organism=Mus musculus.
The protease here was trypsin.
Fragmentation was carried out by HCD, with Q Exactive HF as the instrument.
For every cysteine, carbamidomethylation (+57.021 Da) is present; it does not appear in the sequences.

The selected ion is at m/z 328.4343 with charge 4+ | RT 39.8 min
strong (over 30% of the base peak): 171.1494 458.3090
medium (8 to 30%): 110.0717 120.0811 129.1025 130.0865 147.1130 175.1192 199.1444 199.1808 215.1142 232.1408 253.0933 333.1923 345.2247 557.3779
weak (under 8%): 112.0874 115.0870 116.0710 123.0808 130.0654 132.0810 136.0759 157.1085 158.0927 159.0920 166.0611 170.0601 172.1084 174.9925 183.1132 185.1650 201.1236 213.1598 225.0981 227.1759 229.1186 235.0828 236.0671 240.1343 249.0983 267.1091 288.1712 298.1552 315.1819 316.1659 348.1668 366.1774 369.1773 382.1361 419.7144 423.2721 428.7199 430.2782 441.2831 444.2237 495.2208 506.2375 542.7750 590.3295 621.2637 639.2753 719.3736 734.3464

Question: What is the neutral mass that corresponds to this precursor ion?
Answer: 1309.708 Da, the result of (m/z minus 1.00728) times 4.

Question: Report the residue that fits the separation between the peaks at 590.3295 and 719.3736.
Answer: Gap of 129.0441 observed, consistent with residue mass 129.0426 for glutamate (E).

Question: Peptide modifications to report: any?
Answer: Modifications to report: none.

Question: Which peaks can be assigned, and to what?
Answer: [(147.11, "y1 +K"), (333.19, "y2 +W"), (590.33, "y4 +KE"), (719.37, "y5 +E"), (428.72, "y6++ +H"), (542.78, "y8++ +LD"), (227.18, "b2 +II"), (129.10, "y1-H2O"), (130.09, "y1-NH3"), (315.18, "y2-H2O"), (316.17, "y2-NH3"), (444.22, "y3-H2O"), (419.71, "y6-H2O++"), (199.18, "a2"), (110.07, "Imm-H"), (159.09, "Imm-W")]

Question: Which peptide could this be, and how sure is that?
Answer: IILDHEKEWK
Conf.: confident

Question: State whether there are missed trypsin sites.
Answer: 1 skipped, after K7.

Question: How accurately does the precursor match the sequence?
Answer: Theory gives m/z 328.4330; the error is then +3.8 ppm.